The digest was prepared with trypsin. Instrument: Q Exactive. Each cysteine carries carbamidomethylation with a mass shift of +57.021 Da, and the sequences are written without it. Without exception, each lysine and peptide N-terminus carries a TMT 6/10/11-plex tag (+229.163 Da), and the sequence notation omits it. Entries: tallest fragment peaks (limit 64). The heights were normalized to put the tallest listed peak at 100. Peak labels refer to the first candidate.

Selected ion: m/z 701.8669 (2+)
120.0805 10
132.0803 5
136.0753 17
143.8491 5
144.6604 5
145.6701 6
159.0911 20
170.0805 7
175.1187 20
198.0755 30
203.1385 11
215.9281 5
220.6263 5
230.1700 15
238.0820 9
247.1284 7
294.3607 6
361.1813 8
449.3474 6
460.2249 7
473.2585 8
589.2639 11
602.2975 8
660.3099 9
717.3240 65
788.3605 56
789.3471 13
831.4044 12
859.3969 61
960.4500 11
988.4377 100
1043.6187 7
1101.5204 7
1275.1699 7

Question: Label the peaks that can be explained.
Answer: y2 +AL 203.1385; b2 +NE 473.2585; b3 +E 602.2975; b4 +D 717.3240; b5 +A 788.3605; b6 +A 859.3969; b7 +E 988.4377; b8 +L 1101.5204; a6 831.4044; a7 960.4500; whole tag 230.1700

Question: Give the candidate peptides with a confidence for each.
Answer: NEEDAAELVAL
Reliability: almost certain, 99%

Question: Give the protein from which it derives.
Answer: Ubiquitin-like modifier-activating enzyme 1 (UBA1, P22314), residues 351 to 361.

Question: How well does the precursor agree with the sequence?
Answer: The calculated m/z equals 701.8668; accordingly, the error equals +0.2 ppm.

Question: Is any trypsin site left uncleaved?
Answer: Count: 0.

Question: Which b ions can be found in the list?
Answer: b2, b3, b4, b5, b6, b7 and b8.